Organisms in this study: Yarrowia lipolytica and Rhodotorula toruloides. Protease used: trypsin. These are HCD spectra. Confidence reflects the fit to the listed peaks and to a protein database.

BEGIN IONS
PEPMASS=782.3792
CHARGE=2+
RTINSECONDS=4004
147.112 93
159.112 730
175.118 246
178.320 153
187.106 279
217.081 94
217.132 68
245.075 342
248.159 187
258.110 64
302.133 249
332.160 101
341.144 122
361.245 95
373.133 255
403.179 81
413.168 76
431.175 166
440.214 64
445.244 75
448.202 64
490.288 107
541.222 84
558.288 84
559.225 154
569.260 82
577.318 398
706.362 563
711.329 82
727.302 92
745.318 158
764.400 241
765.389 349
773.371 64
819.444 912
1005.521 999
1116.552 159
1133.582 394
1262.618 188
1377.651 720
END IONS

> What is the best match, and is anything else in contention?
SVDEQWLESEITK - 99%

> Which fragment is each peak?
147.112 (y1), 159.112 (a2), 187.106 (b2), 217.081 (int ES), 245.075 (int DE), 248.159 (y2), 258.110 (int EQ), 302.133 (b3), 361.245 (y3), 373.133 (int DEQ), 403.179 (a4), 413.168 (b4-H2O), 431.175 (b4), 490.288 (y4), 541.222 (b5-H2O), 558.288 (y9-H2O^2+), 559.225 (b5), 577.318 (y5), 706.362 (y6), 727.302 (b6-H2O), 745.318 (b6), 773.371 (parent-H2O^2+), 819.444 (y7), 1005.521 (y8), 1116.552 (y9-NH3), 1133.582 (y9), 1262.618 (y10), 1377.651 (y11)

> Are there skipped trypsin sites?
No missed sites.

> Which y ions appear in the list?
y1, y2, y3, y4, y5, y6, y7, y8, y9, y10 and y11.

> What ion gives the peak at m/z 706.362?
Identity of m/z 706.362: y6 - the last 6 residues (ESEITK), charge 1+.

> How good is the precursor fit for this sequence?
With a calculated m/z of 782.3805, the error comes to -1.6 ppm.